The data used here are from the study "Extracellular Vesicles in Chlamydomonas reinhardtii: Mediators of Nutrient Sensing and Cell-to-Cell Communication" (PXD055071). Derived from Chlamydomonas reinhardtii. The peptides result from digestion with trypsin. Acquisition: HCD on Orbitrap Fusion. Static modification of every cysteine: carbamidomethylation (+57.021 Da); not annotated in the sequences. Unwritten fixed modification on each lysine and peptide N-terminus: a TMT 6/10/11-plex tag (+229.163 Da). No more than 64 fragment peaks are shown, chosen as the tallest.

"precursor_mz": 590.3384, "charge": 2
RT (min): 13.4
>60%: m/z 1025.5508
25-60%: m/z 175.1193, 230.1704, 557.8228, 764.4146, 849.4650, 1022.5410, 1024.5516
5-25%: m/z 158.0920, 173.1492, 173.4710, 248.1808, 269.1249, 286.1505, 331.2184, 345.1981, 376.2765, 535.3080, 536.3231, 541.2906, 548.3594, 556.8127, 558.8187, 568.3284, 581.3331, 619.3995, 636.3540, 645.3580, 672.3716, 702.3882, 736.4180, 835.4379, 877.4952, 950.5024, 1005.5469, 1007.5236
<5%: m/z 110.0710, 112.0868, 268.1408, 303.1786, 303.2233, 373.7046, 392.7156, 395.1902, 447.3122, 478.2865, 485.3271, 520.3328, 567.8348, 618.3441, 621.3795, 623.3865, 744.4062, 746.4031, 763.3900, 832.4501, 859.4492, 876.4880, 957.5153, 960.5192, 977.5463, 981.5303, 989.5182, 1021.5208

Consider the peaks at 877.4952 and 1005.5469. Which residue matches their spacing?
Subtraction gives 128.0517, which matches the residue mass of glutamine (Q) (128.0586).

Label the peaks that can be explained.
| m/z | ion |
|---|---|
| 175.1193 | y1 |
| 303.1786 | y2 |
| 645.3580 | y5 |
| 702.3882 | y6 |
| 849.4650 | y7 |
| 331.2184 | b1 |
| 478.2865 | b2 |
| 535.3080 | b3 |
| 636.3540 | b4 |
| 764.4146 | b5 |
| 877.4952 | b6 |
| 1005.5469 | b7 |
| 158.0920 | y1-17 |
| 286.1505 | y2-17 |
| 618.3441 | b4-18 |
| 746.4031 | b5-18 |
| 303.2233 | a1 |
| 736.4180 | a5 |
| 581.3331 | precursor-18^2 |
| 112.0868 | R-17 immonium |
| 230.1704 | tag ion |

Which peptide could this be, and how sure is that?
TFGTQIQR
Assignment confidence: 99%

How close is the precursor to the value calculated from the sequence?
+1.0 ppm, based on a calculated m/z of 590.3378.

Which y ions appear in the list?
y1, y2, y5, y6 and y7.